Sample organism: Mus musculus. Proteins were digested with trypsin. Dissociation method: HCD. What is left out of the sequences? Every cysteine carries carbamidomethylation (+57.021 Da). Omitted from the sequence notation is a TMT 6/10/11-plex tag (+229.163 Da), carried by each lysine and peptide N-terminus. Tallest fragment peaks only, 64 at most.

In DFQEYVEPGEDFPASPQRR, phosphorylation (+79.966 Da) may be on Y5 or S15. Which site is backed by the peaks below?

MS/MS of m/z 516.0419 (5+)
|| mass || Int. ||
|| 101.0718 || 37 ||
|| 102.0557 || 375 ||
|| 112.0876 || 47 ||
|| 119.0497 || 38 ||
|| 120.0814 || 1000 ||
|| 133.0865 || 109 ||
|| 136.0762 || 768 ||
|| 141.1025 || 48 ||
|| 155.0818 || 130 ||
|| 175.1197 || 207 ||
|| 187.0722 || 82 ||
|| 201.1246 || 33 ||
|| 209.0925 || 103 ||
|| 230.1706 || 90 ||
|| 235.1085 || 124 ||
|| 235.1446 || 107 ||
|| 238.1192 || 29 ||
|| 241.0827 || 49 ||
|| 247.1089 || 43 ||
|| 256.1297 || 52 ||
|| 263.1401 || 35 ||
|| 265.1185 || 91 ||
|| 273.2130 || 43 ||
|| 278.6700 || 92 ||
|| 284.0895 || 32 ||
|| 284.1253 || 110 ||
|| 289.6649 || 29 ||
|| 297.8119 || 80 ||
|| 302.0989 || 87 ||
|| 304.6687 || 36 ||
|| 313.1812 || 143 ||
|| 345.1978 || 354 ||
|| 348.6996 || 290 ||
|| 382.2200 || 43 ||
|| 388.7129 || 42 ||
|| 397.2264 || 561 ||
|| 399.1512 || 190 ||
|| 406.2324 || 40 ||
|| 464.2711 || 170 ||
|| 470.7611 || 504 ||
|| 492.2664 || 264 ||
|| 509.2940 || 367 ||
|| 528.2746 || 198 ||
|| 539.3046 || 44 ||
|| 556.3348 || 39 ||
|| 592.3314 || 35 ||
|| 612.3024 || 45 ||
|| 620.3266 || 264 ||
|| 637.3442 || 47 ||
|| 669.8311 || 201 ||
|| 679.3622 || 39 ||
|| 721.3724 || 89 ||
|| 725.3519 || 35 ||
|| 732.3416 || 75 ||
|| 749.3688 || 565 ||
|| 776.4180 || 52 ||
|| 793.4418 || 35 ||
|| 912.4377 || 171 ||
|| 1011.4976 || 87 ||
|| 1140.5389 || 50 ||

So it is S15: DFQEYVEPGEDFPAS(+79.97)PQRR. The assignment to S15 agrees with y7^3 at 297.8119, b5 at 912.4377 and b6 at 1011.4976, while the assignment to Y5 does not.

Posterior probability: 99%
Fragment matches: 120.0814 immonium F | 136.0762 immonium Y | 749.3688 b4 | 397.2264 y7-H3PO4^2 | 470.7611 y8-H3PO4^2 | 102.0557 immonium E | 345.1978 b1 | 348.6996 y6-H3PO4^2 | 620.3266 b3 | 492.2664 b2 | 175.1197 y1 | 669.8311 y12-H3PO4^2 | 528.2746 y9-H3PO4^2 | 399.1512 int PGED | 912.4377 b5 | 464.2711 a2 | 313.1812 y5-H3PO4^2 | 155.0818 int PG | 284.1253 int EPG | 235.1446 int YV-CO | 278.6700 y4^2 | 230.1706 intact tag | 721.3724 a4 | 302.0989 int GED | 1011.4976 b6 | 187.0722 int GE | 297.8119 y7^3 | 732.3416 b4-NH3 | 1140.5389 b7 | 112.0876 immonium R-NH3 | 539.3046 y4-NH3 | 382.2200 int PQR | 556.3348 y4 | 101.0718 immonium Q | 263.1401 int YV | 592.3314 a3 | 793.4418 y7-H3PO4 | 284.0895 int GED-H2O